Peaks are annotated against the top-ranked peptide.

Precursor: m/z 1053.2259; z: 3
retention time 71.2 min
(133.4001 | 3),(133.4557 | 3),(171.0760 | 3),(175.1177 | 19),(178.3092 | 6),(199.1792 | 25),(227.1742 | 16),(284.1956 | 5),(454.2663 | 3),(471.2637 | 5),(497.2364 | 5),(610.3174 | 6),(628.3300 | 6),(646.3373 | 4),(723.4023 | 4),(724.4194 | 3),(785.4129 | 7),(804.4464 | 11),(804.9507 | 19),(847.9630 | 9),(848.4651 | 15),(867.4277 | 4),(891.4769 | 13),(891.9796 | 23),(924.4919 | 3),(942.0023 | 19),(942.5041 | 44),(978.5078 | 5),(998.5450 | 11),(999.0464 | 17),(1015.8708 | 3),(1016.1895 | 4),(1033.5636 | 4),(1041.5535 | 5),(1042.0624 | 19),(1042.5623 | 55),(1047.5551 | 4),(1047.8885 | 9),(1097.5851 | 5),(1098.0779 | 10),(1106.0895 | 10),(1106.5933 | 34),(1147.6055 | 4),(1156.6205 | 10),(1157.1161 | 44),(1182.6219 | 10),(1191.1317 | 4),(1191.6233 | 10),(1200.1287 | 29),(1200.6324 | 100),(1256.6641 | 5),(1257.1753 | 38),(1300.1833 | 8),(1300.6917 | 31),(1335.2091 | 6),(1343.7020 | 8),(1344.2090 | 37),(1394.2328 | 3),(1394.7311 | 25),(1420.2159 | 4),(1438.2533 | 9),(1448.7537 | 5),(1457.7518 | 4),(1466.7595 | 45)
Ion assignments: {"175.1177": "y1 +R", "785.4129": "y7", "471.2637": "y8^2 +R", "804.4464": "y14^2", "847.9630": "y15^2 +S", "891.4769": "y16^2 +S", "942.0023": "y17^2 +T", "998.5450": "y18^2 +L", "1042.0624": "y19^2 +S", "1106.0895": "y20^2 +Q", "1156.6205": "y21^2 +T", "1200.1287": "y22^2 +S", "1256.6641": "y23^2 +L", "1300.1833": "y24^2 +S", "1343.7020": "y25^2 +S", "1394.2328": "y26^2 +T", "227.1742": "b2 +LL", "284.1956": "b3 +G", "646.3373": "b7", "924.4919": "y8-NH3", "1097.5851": "y20-NH3^2", "1147.6055": "y21-H2O^2", "1191.1317": "y22-H2O^2", "1191.6233": "y22-NH3^2", "1335.2091": "y25-NH3^2", "1457.7518": "y28-NH3^2", "454.2663": "b5-H2O", "628.3300": "b7-H2O", "199.1792": "a2", "1047.5551": "precursor-NH3^3", "804.9507": "y14^2 M+1", "848.4651": "y15^2 M+1", "891.9796": "y16^2 M+1", "999.0464": "y18^2 M+1", "1047.8885": "precursor-NH3^3 M+1", "1098.0779": "y20-NH3^2 M+1"}
Likeliest peptide: LLGSTSSLSTQSLTSSPNQTLIRPLSPTDR 99%
Mods: none | Molecular formula: C133H229N39O49 | Monoisotopic mass: 3156.6626 Da | Precursor error: -2.1 ppm | Explained intensity: 41% | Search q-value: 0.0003

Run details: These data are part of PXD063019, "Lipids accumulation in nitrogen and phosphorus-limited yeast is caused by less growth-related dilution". Organisms in this study: Yarrowia lipolytica and Rhodotorula toruloides. Sample conditions: strain: IFO0880; material: cells; method: label-free data-dependent acquisition, Orbitrap Fusion Lumos. The digesting enzyme was trypsin. The peptide ions were fragmented by HCD.